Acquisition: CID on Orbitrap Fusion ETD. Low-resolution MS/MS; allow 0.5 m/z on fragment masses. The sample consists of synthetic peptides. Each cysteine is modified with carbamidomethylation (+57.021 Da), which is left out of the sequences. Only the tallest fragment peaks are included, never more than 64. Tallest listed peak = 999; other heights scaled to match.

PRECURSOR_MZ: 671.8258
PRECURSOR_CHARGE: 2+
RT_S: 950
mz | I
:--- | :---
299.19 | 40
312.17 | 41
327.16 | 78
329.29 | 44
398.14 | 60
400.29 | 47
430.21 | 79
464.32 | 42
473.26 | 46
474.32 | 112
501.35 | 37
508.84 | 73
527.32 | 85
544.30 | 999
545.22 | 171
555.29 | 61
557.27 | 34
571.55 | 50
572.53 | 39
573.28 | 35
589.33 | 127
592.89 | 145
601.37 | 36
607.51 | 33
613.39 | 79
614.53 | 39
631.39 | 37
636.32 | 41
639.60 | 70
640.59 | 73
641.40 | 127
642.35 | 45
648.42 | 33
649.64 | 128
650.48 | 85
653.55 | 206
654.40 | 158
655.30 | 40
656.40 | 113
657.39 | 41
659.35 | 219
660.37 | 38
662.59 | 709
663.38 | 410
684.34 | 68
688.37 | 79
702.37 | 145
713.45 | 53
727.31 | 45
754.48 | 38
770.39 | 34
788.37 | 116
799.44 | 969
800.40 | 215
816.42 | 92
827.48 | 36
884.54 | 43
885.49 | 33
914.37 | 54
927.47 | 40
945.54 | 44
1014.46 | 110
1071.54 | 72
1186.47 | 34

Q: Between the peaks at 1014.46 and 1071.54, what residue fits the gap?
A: The gap equals 57.08 and corresponds to glycine (G), which has a residue mass of 57.02.

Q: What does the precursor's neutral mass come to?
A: The neutral mass is 1341.637 Da, from (m/z − 1.00728) × 2.

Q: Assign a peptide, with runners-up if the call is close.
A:
- [Gln->pyro-Glu]-QTVSREDGSAGPR, near certain, 99%

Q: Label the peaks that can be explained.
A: 329.29 y3, 400.29 y4, 544.30 y6, 659.35 y7, 788.37 y8, 555.29 b5, 684.34 b6, 799.44 b7, 1014.46 b10, 1071.54 b11, 641.40 y7-H2O, 770.39 y8-H2O, 927.47 y9-NH3, 527.32 a5 or y6-NH3, 662.59 precursor-H2O²⁺, 545.22 y6 isotope, 660.37 y7 isotope, 800.40 b7 isotope

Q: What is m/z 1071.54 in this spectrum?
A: Ion b11 is the peak at m/z 1071.54: the first 11 residues (QTVSREDGSAG), charge 1+.

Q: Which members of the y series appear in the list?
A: y3, y4, y6, y7 and y8.